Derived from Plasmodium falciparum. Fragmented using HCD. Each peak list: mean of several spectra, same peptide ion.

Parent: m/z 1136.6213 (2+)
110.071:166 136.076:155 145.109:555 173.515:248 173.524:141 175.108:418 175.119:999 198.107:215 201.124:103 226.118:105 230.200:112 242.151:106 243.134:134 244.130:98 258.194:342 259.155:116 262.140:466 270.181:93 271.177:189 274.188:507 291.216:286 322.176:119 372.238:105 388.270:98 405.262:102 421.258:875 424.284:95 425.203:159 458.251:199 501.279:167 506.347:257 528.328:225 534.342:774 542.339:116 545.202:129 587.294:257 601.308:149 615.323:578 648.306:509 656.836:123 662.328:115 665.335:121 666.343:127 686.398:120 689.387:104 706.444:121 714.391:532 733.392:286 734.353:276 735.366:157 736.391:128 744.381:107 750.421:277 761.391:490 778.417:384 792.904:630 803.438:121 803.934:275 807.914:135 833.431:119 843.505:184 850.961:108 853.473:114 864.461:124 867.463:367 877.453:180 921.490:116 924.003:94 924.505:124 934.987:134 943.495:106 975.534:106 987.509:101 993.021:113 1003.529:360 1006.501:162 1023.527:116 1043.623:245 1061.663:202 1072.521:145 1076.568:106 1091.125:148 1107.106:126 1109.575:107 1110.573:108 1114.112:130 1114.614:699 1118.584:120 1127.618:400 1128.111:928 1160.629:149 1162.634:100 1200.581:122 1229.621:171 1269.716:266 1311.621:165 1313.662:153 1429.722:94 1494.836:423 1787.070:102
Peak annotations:
175.119	y1
843.505	y8
1043.623	y10
1269.716	y12
1494.836	y14
665.335	b4
778.417	b5
1003.529	b7
1229.621	b9
615.323	b9++
1429.722	b11
807.914	b13++
864.461	b14++
943.495	b16++
993.021	b17++
271.177	y2-NH3
648.306	b4-NH3
761.391	b5-NH3
1313.662	b10-NH3
656.836	b10-H2O++
735.366	b12-NH3++
934.987	b16-NH3++
750.421	a5
975.534	a7
1127.618	parent-H2O++
1128.111	parent-NH3++
145.109	whole tag
Top candidate: (itraq4)-RFC(cam)GLPQPETVGQLGTVLR - 0.99
Mods: an iTRAQ 4-plex tag on the N-terminus and carbamidomethylation on C3; Bonds covered: 10 of 18